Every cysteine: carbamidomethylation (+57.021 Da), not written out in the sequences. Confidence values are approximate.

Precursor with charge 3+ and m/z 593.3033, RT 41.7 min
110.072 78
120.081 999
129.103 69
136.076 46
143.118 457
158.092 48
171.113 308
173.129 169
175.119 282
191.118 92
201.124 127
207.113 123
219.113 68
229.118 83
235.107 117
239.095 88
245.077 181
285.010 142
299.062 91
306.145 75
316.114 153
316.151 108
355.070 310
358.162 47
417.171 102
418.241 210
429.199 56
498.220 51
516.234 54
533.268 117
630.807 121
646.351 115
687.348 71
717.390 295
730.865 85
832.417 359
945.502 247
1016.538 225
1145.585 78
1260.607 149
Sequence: VAFSLDEALDALDKDR [0.99]
Molecular formula: C77H124N20O28
Monoisotopic mass: 1776.8894 Da
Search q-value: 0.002
Fragment assignments:
- immonium F, 120.081
- a2, 143.118
- y1-NH3, 158.092
- b2, 171.113
- internal SL-CO, 173.129
- y1, 175.119
- internal AF-CO, 191.118
- internal SL, 201.124
- internal FS-CO, 207.113
- internal AF, 219.113
- internal LD, 229.118
- internal FS, 235.107
- internal DE, 245.077
- internal AFS, 306.145
- internal DEA, 316.114
- internal SLD, 316.151
- internal LDE, 358.162
- y3, 418.241
- internal LDEA, 429.199
- y4, 533.268
- y11++, 630.807
- y5, 646.351
- y12++, 687.348
- y6, 717.390
- y13++, 730.865
- y7, 832.417
- y8, 945.502
- y9, 1016.538
- y10, 1145.585
- y11, 1260.607

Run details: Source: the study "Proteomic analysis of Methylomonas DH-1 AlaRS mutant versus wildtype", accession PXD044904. This one is from Methylomonas sp. Recorded for this sample: strain: DH-1; material: cells; medium: nitrate mineral salts medium with 20% methane. The sample was digested using trypsin. Acquired on Q Exactive Plus with HCD.